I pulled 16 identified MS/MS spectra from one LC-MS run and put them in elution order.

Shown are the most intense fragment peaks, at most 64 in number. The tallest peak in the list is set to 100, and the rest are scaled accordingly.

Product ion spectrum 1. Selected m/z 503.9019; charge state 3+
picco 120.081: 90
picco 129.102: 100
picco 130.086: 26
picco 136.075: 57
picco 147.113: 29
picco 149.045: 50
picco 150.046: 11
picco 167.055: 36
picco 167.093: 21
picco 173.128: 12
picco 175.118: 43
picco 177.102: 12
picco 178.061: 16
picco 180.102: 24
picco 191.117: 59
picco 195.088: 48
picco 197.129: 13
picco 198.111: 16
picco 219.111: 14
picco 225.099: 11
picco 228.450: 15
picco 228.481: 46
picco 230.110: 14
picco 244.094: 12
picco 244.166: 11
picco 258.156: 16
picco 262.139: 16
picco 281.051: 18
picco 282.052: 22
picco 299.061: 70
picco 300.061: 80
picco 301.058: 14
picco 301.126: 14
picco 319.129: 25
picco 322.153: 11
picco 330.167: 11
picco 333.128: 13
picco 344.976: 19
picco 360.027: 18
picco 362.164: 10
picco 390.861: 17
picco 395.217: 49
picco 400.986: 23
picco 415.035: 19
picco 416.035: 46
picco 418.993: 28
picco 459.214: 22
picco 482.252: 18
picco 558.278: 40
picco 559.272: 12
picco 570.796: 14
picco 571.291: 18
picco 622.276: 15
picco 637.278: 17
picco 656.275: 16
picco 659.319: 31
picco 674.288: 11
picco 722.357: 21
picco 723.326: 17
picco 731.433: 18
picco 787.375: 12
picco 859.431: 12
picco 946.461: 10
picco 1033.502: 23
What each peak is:
175.118 → y1
322.153 → y2
459.214 → y3
230.110 → y3²⁺
622.276 → y4
723.326 → y5
362.164 → y5²⁺
219.111 → b2
674.288 → b7
787.375 → b8
258.156 → y2-CH4SO
395.217 → y3-CH4SO
198.111 → y3-CH4SO²⁺
558.278 → y4-CH4SO
330.167 → y5-CH4SO²⁺
1033.502 → y9-CH4SO
656.275 → b7-H2O
191.117 → a2
120.081 → imm F
136.075 → imm Y
Candidates, best first:
1. AFGHSSSLTYHM[Oxidation]R - 99%

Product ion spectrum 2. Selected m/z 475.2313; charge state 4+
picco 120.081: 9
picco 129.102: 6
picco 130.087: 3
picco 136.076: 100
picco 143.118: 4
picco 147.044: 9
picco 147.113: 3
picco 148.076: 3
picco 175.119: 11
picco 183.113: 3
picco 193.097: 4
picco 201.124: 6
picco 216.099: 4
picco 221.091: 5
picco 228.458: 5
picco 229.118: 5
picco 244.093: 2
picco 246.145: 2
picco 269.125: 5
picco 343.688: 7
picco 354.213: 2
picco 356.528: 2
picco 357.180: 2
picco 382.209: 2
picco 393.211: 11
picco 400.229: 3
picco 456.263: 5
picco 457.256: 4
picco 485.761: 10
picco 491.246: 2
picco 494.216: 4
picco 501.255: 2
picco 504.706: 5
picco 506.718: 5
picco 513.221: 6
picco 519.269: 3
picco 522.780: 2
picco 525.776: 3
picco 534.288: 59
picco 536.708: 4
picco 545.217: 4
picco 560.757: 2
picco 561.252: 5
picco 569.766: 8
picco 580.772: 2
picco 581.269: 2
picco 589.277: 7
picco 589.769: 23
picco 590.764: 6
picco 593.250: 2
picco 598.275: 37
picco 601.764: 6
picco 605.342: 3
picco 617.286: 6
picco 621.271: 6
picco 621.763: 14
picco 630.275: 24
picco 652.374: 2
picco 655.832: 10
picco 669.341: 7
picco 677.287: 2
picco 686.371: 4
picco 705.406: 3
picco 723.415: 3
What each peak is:
147.113 → y1
506.718 → y9²⁺
581.269 → y16³⁺
456.263 → b4
652.374 → b6
723.415 → b7
129.102 → y1-H2O
130.087 → y1-NH3
120.081 → b2-NH3²⁺
705.406 → b7-H2O
136.076 → imm Y
Candidates, best first:
1. RVEAPVAYPEGENSHDK - 90%

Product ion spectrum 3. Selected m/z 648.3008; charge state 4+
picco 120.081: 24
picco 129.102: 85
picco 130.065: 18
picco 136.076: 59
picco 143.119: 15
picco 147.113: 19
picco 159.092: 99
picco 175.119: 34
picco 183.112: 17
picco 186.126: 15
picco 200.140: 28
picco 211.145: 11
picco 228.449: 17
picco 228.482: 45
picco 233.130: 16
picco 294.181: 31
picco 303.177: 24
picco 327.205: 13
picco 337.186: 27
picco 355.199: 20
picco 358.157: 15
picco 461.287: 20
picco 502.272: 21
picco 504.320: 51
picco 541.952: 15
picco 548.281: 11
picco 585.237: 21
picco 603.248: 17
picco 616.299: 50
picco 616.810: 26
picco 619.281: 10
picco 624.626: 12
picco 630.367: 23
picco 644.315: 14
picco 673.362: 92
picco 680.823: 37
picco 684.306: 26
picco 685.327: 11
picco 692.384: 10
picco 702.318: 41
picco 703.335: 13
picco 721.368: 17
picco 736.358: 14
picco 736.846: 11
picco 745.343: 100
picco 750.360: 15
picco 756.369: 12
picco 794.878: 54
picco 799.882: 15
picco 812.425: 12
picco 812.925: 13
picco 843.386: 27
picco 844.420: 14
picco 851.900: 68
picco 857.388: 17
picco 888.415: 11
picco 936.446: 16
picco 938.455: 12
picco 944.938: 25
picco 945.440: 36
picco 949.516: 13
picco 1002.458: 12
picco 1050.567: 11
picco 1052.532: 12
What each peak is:
175.119 → y1
303.177 → y2
616.299 → y10²⁺
680.823 → y11²⁺
745.343 → y12²⁺
794.878 → y13²⁺
851.900 → y14²⁺
944.938 → y15²⁺
358.157 → b3
603.248 → b6
702.318 → b7
888.415 → b8
1002.458 → b9
843.386 → y14-NH3²⁺
585.237 → b6-H2O
684.306 → b7-H2O
136.076 → imm Y
159.092 → imm W
945.440 → y15²⁺+i
Candidates, best first:
1. GYHGSTVWNVEEHRYGASQEQR - 90%

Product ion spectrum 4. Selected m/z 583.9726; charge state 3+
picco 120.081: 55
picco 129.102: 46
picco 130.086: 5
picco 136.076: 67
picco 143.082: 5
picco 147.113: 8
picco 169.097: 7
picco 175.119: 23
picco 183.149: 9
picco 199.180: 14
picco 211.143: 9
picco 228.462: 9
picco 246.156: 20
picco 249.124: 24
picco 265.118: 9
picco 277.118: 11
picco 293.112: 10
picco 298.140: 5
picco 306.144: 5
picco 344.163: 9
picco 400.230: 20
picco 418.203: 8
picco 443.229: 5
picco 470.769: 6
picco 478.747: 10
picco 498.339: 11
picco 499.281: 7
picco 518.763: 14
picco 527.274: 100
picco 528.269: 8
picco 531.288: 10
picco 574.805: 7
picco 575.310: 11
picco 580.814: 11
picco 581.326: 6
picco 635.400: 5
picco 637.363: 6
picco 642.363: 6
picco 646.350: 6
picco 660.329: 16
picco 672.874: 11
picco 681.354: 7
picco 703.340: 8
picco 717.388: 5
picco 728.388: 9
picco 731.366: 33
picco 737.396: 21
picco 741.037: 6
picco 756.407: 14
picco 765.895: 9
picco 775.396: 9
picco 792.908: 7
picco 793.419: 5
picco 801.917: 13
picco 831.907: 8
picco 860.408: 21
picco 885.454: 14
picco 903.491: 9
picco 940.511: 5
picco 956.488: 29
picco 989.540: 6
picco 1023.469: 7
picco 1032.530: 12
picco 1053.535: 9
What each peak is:
175.119 → y1
646.350 → y5
775.396 → y6
903.491 → y7
1032.530 → y8
580.814 → y9²⁺
637.363 → y10²⁺
672.874 → y11²⁺
737.396 → y12²⁺
801.917 → y13²⁺
277.118 → b2
728.388 → y12-H2O²⁺
792.908 → y13-H2O²⁺
793.419 → y13-NH3²⁺
249.124 → a2
120.081 → imm F
Candidates, best first:
1. FEEALKEKEEQLTR - 99%
Likely interfering peptide: AAYEAELGDAR, charge 2, m/z 583.28; its peaks: b2 143.082, y2 246.156, b3 306.144, y4 418.203, y5 531.288, y6 660.329, y7 731.366, y8 860.408, y9 1023.469

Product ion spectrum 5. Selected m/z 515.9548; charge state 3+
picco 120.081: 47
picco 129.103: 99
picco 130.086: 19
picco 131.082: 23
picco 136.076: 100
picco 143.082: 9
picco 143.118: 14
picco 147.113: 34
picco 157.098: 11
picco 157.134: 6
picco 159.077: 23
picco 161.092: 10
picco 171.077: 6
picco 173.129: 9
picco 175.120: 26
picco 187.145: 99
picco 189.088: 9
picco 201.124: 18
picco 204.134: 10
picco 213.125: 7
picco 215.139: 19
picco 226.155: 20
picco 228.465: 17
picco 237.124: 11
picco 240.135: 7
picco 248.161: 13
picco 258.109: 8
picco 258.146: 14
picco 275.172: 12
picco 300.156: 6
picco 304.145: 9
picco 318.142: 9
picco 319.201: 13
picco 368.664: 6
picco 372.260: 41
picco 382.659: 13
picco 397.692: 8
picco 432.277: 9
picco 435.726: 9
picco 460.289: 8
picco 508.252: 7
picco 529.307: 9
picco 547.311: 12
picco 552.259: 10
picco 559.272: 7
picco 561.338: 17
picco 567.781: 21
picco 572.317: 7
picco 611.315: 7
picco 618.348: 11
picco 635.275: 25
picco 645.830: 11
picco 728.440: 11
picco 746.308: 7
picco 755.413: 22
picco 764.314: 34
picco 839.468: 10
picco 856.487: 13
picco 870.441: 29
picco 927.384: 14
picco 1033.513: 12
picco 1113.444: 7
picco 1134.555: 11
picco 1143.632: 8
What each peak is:
147.113 → y1
372.260 → y3
728.440 → y6
856.487 → y7
1143.632 → y10
572.317 → y10²⁺
215.139 → b2
129.103 → y1-H2O
130.086 → y1-NH3
839.468 → y7-NH3
559.272 → b6-H2O
187.145 → a2
Candidates, best first:
1. TLSTSSIQNEIPKK - 90%

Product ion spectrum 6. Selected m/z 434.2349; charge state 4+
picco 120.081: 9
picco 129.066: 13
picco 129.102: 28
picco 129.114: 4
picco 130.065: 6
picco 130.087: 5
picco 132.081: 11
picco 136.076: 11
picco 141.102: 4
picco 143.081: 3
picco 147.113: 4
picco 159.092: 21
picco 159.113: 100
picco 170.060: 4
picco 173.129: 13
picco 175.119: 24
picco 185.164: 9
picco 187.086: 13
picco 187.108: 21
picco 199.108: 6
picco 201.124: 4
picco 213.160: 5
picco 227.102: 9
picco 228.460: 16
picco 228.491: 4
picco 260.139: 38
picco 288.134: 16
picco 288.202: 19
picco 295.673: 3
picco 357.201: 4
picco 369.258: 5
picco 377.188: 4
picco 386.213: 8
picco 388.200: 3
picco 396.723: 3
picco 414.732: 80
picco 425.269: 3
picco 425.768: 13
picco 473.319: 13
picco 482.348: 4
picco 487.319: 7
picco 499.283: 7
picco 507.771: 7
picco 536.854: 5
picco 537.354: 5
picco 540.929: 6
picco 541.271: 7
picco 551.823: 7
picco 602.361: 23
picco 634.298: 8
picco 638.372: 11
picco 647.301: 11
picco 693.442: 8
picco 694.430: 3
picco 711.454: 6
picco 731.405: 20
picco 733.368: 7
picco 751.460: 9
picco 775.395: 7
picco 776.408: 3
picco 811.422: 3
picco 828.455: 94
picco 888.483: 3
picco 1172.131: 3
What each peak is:
175.119 → y1
288.202 → y2
647.301 → y5
775.395 → y6
388.200 → y6²⁺
888.483 → y7
129.114 → imm R
136.076 → imm Y
Candidates, best first:
1. INRAYEVLKDEDLR - 90%
Likely interfering peptide: SVTWPEEGKLR, charge 3, m/z 434.57; its peaks: b2 187.108, y4 473.319, y5 602.361, y6 731.405, y7 828.455

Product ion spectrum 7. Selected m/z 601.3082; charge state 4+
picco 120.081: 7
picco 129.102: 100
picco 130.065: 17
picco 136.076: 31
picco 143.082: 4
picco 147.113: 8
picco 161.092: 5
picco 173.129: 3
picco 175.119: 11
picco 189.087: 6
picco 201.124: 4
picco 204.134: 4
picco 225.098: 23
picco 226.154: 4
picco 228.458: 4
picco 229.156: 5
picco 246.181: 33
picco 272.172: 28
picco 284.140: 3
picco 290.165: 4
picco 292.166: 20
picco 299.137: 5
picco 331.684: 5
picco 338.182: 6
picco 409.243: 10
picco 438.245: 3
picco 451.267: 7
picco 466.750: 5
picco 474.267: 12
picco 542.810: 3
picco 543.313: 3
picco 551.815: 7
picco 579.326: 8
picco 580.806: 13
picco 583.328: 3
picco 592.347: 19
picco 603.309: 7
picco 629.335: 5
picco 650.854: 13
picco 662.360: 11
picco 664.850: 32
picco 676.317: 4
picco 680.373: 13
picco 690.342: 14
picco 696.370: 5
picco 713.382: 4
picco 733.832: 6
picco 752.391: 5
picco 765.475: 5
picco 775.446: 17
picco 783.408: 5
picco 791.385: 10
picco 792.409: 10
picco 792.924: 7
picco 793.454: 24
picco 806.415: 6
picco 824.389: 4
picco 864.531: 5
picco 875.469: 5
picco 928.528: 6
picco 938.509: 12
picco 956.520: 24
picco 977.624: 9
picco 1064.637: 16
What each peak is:
175.119 → y1
474.267 → y4
603.309 → y5
690.342 → y6
791.385 → y7
466.750 → b7²⁺
580.806 → b9²⁺
629.335 → b10²⁺
664.850 → b11²⁺
713.382 → b12²⁺
806.415 → b13²⁺
136.076 → imm Y
Candidates, best first:
1. YLLRRDDVEPAPWTSEGIER - 99%
Likely interfering peptide: HSLLQTLYKV, charge 2, m/z 601.35; its peaks: b2 225.098, y2 246.181, b3 338.182, y3 409.243, b4 451.267, b5 579.326, b6 680.373, b7 793.454, b8 956.520, y9 1064.637

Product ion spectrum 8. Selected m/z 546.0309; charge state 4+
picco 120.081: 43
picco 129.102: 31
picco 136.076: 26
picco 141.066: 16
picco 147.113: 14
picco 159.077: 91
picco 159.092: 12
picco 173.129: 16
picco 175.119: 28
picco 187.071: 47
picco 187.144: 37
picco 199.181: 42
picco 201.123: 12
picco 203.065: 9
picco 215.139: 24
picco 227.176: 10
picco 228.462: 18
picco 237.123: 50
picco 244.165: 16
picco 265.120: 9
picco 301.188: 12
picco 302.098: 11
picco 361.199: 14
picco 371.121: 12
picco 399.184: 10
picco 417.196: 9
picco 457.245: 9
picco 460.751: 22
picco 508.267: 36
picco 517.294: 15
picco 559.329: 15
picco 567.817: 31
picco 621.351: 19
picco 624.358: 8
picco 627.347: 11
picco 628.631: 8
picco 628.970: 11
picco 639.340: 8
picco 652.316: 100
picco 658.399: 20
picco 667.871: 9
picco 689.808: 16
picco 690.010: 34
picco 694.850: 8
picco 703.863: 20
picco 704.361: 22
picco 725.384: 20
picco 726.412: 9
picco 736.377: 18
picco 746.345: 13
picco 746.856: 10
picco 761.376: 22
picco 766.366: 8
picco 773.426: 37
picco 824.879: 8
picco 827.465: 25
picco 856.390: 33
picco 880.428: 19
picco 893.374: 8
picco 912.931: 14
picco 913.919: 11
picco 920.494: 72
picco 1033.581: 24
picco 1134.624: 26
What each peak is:
147.113 → y1
244.165 → y2
301.188 → y3
704.361 → y11²⁺
628.631 → y15³⁺
652.316 → y16³⁺
690.010 → y17³⁺
227.176 → b2
129.102 → y1-H2O
824.879 → y13-NH3²⁺
627.347 → b6-H2O
457.245 → b8-NH3²⁺
199.181 → a2
120.081 → imm F
136.076 → imm Y
628.970 → y15³⁺+i
Candidates, best first:
1. LLAAFEEREREMELYGPK - 90%
Likely interfering peptide: DADSITLFDVQQKR, charge 3, m/z 545.95; its peaks: y1 175.119, b2 187.071, b3 302.098, y4 559.329, y5 658.399, y6 773.426, y7 920.494, y8 1033.581, y9 1134.624

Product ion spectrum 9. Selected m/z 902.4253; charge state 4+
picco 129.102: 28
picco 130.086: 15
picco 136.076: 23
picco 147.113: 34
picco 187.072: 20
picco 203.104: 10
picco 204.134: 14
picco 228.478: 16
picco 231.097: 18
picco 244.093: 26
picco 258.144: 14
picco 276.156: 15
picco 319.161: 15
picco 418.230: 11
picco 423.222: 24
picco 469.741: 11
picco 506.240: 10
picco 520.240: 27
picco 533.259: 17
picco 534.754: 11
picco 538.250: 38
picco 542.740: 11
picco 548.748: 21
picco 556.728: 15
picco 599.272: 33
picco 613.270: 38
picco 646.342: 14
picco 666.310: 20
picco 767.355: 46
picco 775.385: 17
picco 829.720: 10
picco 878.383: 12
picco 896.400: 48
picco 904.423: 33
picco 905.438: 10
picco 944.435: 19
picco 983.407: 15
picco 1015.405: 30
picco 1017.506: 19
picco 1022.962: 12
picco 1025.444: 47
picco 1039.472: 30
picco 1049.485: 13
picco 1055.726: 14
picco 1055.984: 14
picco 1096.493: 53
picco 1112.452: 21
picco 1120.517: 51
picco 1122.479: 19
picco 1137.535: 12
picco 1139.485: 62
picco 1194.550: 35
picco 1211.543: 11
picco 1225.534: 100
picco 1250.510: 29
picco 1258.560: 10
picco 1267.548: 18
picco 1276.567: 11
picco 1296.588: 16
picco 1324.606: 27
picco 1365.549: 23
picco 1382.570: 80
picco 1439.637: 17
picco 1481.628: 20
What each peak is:
147.113 → y1
204.134 → y2
319.161 → y3
418.230 → y4
533.259 → y5
646.342 → y6
775.385 → y7
904.423 → y8
1017.506 → y9
1120.517 → y10
944.435 → b8
1276.567 → b12
1022.962 → b20²⁺
1137.535 → b23²⁺
1194.550 → b24²⁺
829.720 → b25³⁺
129.102 → y1-H2O
130.086 → y1-NH3
542.740 → b10-H2O²⁺
1258.560 → b12-H2O
1049.485 → b21-H2O²⁺
Candidates, best first:
1. RVDVEESEASSSVSISHSASATGNVCIEEIDVDGK - 90%

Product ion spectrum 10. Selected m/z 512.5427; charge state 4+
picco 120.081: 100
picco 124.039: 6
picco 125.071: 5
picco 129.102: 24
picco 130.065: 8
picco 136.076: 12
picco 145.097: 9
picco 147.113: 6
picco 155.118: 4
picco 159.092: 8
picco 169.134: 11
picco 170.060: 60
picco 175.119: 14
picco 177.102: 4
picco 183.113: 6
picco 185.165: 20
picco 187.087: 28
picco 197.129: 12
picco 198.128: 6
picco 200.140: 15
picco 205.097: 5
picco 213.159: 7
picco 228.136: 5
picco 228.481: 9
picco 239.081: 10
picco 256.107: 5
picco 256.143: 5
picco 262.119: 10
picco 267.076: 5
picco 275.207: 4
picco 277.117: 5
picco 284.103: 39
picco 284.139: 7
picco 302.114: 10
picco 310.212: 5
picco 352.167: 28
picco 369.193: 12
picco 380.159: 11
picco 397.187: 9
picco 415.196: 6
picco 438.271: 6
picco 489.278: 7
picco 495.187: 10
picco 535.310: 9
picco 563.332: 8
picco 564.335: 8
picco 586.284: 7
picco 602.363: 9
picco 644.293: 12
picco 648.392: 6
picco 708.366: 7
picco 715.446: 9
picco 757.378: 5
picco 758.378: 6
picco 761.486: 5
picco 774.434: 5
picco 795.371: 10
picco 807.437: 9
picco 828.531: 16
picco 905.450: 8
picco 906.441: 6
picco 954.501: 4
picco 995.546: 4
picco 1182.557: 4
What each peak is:
147.113 → y1
275.207 → y2
438.271 → y3
995.546 → y8
213.159 → b2
310.212 → b3
129.102 → y1-H2O
185.165 → a2
136.076 → imm Y
159.092 → imm W
Candidates, best first:
1. LVPWVDTIKESDIIYKK - 90%

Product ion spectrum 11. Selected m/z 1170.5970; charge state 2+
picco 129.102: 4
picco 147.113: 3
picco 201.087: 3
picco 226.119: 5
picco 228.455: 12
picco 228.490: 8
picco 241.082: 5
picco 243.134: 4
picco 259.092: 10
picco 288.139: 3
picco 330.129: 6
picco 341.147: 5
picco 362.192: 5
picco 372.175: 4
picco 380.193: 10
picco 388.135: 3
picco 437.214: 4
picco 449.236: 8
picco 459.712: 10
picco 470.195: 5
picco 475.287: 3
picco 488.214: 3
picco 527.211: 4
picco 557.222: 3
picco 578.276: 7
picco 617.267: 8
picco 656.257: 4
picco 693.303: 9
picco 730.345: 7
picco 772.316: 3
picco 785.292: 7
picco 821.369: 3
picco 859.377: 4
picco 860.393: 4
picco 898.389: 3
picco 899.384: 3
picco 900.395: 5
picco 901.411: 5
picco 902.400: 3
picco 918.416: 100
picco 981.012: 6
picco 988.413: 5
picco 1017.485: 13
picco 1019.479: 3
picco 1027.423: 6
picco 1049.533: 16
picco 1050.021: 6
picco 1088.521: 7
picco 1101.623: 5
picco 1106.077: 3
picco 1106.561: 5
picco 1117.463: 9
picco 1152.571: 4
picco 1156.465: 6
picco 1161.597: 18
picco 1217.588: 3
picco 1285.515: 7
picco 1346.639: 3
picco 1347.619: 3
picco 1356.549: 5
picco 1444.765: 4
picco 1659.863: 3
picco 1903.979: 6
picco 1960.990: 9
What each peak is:
147.113 → y1
475.287 → y5
1101.623 → y10
1444.765 → y13
1659.863 → y15
1903.979 → y17
1960.990 → y18
981.012 → y18²⁺
1049.533 → y19²⁺
1106.077 → y20²⁺
243.134 → b2
380.193 → b3
437.214 → b4
129.102 → y1-H2O
1161.597 → prec-H2O²⁺
Candidates, best first:
1. ELHGPFSQVEDLERVEGITGK - 90%

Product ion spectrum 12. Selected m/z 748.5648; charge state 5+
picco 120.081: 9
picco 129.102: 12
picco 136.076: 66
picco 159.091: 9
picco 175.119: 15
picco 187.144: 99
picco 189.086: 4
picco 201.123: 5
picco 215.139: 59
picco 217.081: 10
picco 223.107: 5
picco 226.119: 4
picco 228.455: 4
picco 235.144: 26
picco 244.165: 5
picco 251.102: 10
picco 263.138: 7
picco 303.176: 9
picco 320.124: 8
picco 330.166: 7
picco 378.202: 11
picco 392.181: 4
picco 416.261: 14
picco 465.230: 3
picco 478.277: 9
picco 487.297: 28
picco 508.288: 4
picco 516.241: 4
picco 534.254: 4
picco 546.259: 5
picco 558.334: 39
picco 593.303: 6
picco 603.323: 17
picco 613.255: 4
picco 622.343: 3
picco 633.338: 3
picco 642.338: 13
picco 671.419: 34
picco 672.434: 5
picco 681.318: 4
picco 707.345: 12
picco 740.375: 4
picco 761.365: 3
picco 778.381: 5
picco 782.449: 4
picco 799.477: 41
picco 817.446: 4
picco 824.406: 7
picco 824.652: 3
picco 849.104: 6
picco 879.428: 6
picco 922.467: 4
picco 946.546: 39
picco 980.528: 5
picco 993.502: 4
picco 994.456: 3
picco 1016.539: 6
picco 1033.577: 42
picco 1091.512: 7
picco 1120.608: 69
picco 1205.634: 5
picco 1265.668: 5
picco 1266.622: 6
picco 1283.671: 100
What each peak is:
175.119 → y1
478.277 → y4
593.303 → y5
707.345 → y6
778.381 → y7
879.428 → y8
994.456 → y9
1091.512 → y10
546.259 → y10²⁺
263.138 → b2
392.181 → b3
235.144 → a2
120.081 → imm F
136.076 → imm Y
159.091 → imm W
Candidates, best first:
1. YVEVFKSNSVEMDWVLKHTGPNSPDTANDGFVR - 90%

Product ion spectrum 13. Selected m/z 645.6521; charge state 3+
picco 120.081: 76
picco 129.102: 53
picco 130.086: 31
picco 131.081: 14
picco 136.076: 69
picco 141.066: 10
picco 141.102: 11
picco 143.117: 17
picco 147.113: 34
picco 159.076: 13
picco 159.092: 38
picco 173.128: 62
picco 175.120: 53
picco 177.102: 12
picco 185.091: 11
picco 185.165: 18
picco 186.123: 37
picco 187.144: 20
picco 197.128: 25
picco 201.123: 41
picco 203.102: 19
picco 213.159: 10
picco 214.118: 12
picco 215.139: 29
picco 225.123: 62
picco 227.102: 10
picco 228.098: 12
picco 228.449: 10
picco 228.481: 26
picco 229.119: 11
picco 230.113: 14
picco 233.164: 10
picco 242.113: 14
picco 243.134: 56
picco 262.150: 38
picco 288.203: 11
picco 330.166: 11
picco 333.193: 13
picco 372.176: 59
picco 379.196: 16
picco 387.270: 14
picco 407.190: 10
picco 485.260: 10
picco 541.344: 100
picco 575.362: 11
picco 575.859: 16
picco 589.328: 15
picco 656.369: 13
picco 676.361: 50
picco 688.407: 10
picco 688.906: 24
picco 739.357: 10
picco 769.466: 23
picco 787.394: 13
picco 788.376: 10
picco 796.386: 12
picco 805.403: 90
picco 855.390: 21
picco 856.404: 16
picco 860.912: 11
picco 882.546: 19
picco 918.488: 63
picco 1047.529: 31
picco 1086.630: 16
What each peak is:
147.113 → y1
333.193 → y2
739.357 → y12²⁺
796.386 → y13²⁺
860.912 → y14²⁺
215.139 → b2
129.102 → y1-H2O
130.086 → y1-NH3
197.128 → b2-H2O
187.144 → a2
159.092 → imm W
Candidates, best first:
1. LTENGLWDSRMEGLWK - 90%

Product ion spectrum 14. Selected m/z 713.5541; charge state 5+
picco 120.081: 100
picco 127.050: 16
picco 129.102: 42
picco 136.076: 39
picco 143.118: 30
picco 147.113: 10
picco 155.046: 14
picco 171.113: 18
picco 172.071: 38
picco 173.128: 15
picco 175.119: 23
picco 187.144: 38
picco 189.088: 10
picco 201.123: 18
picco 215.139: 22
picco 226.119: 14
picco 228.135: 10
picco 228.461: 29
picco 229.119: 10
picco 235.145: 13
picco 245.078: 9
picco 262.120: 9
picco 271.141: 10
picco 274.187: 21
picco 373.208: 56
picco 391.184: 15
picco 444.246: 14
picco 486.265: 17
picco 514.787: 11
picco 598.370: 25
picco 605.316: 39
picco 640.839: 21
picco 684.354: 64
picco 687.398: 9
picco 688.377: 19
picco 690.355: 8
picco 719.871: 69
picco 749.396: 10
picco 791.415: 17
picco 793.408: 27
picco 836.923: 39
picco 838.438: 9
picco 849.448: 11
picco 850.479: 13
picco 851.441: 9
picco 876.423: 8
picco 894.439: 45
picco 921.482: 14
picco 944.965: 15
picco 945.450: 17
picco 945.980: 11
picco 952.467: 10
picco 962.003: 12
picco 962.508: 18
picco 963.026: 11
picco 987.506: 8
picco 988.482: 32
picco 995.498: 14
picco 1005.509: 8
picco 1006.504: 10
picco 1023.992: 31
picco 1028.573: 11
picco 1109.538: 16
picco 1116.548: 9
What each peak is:
175.119 → y1
274.187 → y2
605.316 → y10²⁺
640.839 → y11²⁺
684.354 → y12²⁺
719.871 → y13²⁺
793.408 → y14²⁺
836.923 → y15²⁺
894.439 → y16²⁺
944.965 → y17²⁺
1023.992 → y19²⁺
172.071 → b2
271.141 → b3
988.482 → b9
155.046 → b2-NH3
143.118 → internal GL-CO
171.113 → internal GL
173.128 → internal LS-CO
187.144 → internal TL-CO
189.088 → internal ST
201.123 → internal LS
215.139 → internal TL
229.119 → internal VE
245.078 → internal ED
373.208 → internal IAST
486.265 → internal LRDT
120.081 → imm F
Candidates, best first:
1. GNVEDFGLRDTLSIASTDSFASAAELAEHREVR - 90%

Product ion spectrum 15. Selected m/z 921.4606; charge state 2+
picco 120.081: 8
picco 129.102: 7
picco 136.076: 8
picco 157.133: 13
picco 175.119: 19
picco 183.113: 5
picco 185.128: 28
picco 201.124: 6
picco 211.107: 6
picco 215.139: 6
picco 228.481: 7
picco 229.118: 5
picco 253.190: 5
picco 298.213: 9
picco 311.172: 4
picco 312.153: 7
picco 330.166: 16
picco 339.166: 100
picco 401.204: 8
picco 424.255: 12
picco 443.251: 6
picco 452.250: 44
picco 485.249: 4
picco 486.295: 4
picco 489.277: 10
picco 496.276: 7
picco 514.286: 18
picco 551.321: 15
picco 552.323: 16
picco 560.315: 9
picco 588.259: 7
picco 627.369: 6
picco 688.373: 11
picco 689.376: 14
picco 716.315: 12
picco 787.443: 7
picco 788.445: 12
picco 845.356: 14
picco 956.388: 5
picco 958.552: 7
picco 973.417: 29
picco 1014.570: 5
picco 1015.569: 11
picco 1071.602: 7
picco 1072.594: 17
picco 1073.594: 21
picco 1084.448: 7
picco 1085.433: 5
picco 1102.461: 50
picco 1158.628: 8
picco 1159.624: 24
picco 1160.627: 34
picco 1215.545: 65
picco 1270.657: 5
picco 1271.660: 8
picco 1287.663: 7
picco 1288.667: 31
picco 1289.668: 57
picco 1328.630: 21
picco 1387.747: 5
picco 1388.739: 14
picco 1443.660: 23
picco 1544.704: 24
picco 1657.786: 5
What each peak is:
175.119 → y1
485.249 → y3
588.259 → y4
716.315 → y5
845.356 → y6
973.417 → y7
1102.461 → y8
1215.545 → y9
1328.630 → y10
1443.660 → y11
1544.704 → y12
1657.786 → y13
185.128 → b2
298.213 → b3
514.286 → b5
627.369 → b6
956.388 → y7-NH3
1084.448 → y8-H2O
1085.433 → y8-NH3
496.276 → b5-H2O
157.133 → a2
486.295 → a5
312.153 → internal LTD-H2O
330.166 → internal LTD
401.204 → internal ALTD
443.251 → internal LTDI
120.081 → imm F
136.076 → imm Y
Candidates, best first:
1. LALTDILEQEQCFYR - 99%

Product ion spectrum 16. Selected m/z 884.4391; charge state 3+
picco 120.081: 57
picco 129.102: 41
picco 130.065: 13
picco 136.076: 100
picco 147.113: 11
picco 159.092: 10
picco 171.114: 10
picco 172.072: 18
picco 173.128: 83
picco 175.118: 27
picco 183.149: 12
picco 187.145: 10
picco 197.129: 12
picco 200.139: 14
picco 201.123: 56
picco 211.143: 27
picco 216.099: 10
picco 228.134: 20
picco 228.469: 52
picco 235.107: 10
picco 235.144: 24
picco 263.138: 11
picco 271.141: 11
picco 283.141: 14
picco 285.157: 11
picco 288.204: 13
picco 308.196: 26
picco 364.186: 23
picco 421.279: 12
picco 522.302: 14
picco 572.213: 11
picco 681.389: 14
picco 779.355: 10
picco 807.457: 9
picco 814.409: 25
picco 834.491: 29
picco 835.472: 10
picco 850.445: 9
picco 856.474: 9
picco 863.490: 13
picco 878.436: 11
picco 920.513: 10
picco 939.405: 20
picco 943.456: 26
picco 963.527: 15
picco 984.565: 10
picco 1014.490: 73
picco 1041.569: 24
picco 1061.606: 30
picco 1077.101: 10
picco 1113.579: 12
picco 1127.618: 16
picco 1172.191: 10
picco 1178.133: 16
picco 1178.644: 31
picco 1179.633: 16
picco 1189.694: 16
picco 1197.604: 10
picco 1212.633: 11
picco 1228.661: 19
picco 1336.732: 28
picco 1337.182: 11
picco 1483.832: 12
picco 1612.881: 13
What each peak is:
175.118 → y1
288.204 → y2
522.302 → y4
814.409 → y6
943.456 → y7
1014.490 → y8
211.143 → b2
308.196 → b3
421.279 → b4
681.389 → b6
963.527 → b9
183.149 → a2
878.436 → prec-H2O³⁺
283.141 → internal PNA
285.157 → internal NVA
120.081 → imm F
136.076 → imm Y
Candidates, best first:
1. LPPIPYPNAPCFNNVAEYESFLR - 99%

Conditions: The sample was sourced from Homo sapiens. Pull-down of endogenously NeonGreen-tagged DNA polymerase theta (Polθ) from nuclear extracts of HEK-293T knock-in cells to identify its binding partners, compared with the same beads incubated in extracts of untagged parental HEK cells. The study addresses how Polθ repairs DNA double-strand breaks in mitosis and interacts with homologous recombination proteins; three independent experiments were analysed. Sample details: strain: HEK-293T; material: nuclear extract; extract: mNeonGreen-Trap immunoprecipitation. Digested with trypsin. The measurements used Orbitrap Exploris 480 as the mass spectrometer and HCD for fragmentation.